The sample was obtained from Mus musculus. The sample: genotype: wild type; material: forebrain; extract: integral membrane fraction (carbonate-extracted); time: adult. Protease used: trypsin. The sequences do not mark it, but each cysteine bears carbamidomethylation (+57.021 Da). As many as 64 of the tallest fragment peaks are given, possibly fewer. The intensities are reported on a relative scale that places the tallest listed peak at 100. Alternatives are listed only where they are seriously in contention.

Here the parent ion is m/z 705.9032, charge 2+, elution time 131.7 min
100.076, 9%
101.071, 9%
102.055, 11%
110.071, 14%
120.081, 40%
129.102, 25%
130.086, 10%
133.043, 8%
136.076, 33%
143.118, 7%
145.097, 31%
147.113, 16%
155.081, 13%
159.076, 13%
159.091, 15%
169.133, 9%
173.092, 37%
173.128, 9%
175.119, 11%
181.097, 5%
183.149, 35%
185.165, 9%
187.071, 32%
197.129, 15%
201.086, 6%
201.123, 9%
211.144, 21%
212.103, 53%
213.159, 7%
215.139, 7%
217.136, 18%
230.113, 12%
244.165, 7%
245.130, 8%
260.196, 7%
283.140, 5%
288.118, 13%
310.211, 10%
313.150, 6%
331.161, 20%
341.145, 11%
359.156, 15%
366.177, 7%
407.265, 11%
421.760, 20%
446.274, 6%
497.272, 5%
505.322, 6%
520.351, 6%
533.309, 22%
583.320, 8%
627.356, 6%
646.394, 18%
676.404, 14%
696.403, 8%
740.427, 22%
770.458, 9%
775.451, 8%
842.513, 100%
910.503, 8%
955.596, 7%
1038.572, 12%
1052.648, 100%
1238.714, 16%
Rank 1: ATGEPLPVISWLK [confident, 99%]
Modifications: none
Precursor error: -0.0 ppm
Matched intensity: 73%
Backbone bonds with an ion: 10 of 12
Protein: Roundabout homolog 2 (Robo2, Q7TPD3)
Location: 445-457
Organism: Mus musculus
Observed mass: 1409.792 Da
Ion assignments:
imm E 102.055
y1-H2O 129.102
y1-NH3 130.086
a2 145.097
y1 147.113
b2-H2O 155.081
int. TG 159.076
imm W 159.091
int. PV-CO 169.133
b2 173.092
int. IS-CO 173.128
int. PL-CO 183.149
int. VI-CO 185.165
int. GE 187.071
int. PV 197.129
int. IS 201.123
int. PL 211.144
b3-H2O 212.103
int. VI 213.159
b3 230.113
y2 260.196
int. TGE 288.118
int. LPV 310.211
a4 331.161
b4-H2O 341.145
b4 359.156
int. PLPV 407.265
y7++ 421.760
y3 446.274
int. PLPVI 520.351
y4 533.309
int. PVISW 583.320
y5 646.394
int. PVISWL 696.403
y7 842.513
y8 955.596
y9 1052.648
y11 1238.714